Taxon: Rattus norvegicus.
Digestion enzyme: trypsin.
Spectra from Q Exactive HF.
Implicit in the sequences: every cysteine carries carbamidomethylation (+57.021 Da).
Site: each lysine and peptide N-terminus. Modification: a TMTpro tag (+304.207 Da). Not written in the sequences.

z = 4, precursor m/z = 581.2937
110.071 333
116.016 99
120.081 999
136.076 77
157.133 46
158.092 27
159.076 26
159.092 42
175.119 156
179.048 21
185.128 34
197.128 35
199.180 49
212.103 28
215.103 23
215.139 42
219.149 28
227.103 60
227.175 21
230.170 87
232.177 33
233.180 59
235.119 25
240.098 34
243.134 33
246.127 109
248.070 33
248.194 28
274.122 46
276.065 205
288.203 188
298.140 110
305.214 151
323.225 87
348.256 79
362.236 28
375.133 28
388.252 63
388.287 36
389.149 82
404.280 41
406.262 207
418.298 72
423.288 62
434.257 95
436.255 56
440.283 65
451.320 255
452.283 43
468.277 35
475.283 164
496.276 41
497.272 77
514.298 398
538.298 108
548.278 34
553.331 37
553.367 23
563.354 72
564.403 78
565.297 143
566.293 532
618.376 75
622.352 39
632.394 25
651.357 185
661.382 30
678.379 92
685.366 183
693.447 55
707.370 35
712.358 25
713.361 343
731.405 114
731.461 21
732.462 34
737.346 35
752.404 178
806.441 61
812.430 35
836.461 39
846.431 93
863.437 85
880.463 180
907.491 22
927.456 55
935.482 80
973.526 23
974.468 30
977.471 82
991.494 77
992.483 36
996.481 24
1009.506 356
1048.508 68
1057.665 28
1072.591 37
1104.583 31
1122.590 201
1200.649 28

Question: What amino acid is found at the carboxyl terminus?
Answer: Residue: arginine (R).

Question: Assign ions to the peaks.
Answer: 110.071 is imm H, 120.081 is imm F, 158.092 is y(1)-NH3, 175.119 is y(1), 199.180 is internal LI-CO, 215.103 is internal VD, 215.139 is internal IE-CO, 227.103 is internal PE, 227.175 is internal LI, 235.119 is internal HP, 243.134 is internal IE, 246.127 is internal CL-CO, 248.070 is internal DC-CO, 274.122 is internal CL, 276.065 is internal DC, 288.203 is y(2), 305.214 is tag ion, 375.133 is internal VDC, 389.149 is internal DCL, 406.262 is b(1), 497.272 is y(4)-NH3, 514.298 is y(4), 538.298 is a(2), 548.278 is b(2)-H2O, 566.293 is b(2), 651.357 is y(5), 685.366 is a(3), 713.361 is b(3), 752.404 is y(6), 812.430 is b(4), 863.437 is y(7)-NH3, 880.463 is y(7), 927.456 is b(5), 991.494 is y(8)-H2O, 992.483 is y(8)-NH3, 1009.506 is y(8), 1104.583 is y(9)-H2O, 1122.590 is y(9)

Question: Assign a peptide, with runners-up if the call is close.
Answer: TCFVDCLIEQTHPEIR
Probability: 0.99